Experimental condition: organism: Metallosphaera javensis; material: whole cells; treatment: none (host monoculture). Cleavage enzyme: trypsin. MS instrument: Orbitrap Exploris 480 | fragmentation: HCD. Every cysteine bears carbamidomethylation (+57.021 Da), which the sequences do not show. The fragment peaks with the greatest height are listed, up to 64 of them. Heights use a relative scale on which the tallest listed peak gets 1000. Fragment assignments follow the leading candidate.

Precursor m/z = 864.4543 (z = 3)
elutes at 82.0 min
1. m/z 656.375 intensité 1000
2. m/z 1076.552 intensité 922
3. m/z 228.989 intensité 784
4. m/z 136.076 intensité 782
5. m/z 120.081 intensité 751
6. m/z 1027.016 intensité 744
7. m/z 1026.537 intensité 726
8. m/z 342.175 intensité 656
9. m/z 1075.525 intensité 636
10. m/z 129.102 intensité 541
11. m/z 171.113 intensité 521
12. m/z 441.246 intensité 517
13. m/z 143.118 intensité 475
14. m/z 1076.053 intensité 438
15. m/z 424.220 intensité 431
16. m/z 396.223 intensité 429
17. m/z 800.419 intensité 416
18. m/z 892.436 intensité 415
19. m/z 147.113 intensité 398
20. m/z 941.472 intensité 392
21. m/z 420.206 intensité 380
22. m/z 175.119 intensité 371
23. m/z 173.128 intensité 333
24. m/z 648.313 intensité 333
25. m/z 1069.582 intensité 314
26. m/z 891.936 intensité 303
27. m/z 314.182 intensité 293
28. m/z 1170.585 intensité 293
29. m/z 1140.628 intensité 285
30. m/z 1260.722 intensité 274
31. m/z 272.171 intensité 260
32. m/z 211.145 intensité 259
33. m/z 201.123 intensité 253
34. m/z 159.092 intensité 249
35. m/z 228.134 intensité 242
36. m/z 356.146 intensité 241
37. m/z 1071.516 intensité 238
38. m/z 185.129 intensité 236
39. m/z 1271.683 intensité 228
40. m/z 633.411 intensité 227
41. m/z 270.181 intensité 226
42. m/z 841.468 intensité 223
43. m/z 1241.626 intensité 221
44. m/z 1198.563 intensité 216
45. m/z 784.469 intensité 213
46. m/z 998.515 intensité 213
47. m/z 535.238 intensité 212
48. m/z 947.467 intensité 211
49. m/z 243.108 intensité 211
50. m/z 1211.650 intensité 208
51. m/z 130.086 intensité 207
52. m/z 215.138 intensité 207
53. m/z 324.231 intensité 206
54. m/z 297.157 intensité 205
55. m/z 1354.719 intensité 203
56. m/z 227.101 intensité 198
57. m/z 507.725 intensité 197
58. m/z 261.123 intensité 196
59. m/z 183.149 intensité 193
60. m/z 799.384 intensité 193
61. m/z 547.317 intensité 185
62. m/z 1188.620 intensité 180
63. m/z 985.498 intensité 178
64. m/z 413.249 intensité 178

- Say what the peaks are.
  129.102 y1-H2O
130.086 y1-NH3
143.118 a2
147.113 y1
171.113 b2
228.134 b3
243.108 int AGN
270.181 int VGI
314.182 a4
342.175 b4
413.249 a5
420.206 y4
424.220 b5-NH3
441.246 b5
535.238 y5
648.313 y6
799.384 y16^2
891.936 y18^2
892.436 y18^2+i
941.472 y19^2
947.467 y9
1026.537 y21^2
1075.525 y11
1076.053 y22^2
1076.552 y22^2+i
1170.585 y12-H2O
1188.620 y12

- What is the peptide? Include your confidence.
  1. VAGNVVGIVANNSAHLGAAIDIDASDK (prob. 99%)

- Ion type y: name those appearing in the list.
  y1, y4, y5, y6, y9, y11, y12, y16, y18, y19, y21 and y22.

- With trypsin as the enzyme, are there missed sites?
  It has none.

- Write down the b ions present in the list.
  b2, b3, b4 and b5.

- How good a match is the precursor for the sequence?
  The error is +2.3 ppm relative to the theoretical m/z of 864.4523.